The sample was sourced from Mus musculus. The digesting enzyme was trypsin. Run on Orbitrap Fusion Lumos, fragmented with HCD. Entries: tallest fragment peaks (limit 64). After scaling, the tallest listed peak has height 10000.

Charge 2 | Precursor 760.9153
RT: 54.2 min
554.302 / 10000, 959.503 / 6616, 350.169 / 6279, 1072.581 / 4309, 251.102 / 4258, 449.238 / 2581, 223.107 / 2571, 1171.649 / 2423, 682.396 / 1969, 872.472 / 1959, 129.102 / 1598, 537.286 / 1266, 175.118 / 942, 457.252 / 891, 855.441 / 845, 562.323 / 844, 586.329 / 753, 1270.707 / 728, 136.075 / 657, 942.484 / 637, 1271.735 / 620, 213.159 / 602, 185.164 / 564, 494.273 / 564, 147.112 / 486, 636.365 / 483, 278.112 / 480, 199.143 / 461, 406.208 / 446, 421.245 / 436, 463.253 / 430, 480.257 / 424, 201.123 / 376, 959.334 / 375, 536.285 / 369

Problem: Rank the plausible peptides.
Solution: SYVVLSW[Trp->Kynurenin]KPPGQR, probability 90%

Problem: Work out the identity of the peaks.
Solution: 136.075 [imm(Y)], 175.118 [y(1)], 185.164 [int(VL-CO)], 199.143 [int(VV)], 201.123 [int(LS)], 213.159 [int(VL)], 223.107 [a(2)], 251.102 [b(2)], 278.112 [int(SW[Trp->Kynurenin])], 350.169 [b(3)], 406.208 [int(SW[Trp->Kynurenin]K)], 421.245 [a(4)], 449.238 [b(4)], 457.252 [y(4)], 480.257 [y(8)++], 554.302 [y(5)], 562.323 [b(5)], 586.329 [y(10)++], 682.396 [y(6)], 855.441 [y(7)-NH3], 872.472 [y(7)], 942.484 [y(8)-NH3], 959.503 [y(8)], 1072.581 [y(9)], 1171.649 [y(10)], 1270.707 [y(11)]

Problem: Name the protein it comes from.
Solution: Myomesin-1 (Myom1, Q62234), residues 632 to 644.

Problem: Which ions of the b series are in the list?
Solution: b2, b3, b4 and b5.